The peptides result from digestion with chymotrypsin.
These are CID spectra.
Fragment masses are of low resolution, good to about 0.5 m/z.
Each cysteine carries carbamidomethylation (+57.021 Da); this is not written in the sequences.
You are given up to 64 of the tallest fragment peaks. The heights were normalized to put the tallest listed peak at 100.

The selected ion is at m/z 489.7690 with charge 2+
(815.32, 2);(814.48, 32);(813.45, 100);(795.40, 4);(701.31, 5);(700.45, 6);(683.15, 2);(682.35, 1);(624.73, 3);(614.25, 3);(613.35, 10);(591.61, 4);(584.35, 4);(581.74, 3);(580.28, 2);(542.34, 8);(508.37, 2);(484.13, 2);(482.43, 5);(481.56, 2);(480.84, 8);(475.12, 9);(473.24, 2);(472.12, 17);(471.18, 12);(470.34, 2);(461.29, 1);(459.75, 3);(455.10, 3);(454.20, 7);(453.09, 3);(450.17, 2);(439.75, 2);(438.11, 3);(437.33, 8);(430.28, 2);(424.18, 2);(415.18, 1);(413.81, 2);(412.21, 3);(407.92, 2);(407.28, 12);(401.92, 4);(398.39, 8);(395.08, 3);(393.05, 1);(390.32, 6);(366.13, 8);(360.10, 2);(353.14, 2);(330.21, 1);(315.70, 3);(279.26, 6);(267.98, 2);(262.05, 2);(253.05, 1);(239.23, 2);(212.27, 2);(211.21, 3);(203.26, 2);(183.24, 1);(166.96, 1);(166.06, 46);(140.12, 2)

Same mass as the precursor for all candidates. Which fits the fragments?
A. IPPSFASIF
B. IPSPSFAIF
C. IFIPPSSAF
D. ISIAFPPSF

A
Matched b and y ions: 11 for A, 8 for B, 4 for C and 3 for D.

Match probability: 99%
Fragment assignments: y1 = 166.06, b2 = 211.21, y2 = 279.26, y3 = 366.13, y4 = 437.33, prec-H2O^2+ = 480.84, b5 = 542.34, y5 = 584.35, b6 = 613.35, b6 isotope = 614.25, b7 = 700.45, b8-H2O = 795.40, b8 = 813.45, b8 isotope = 814.48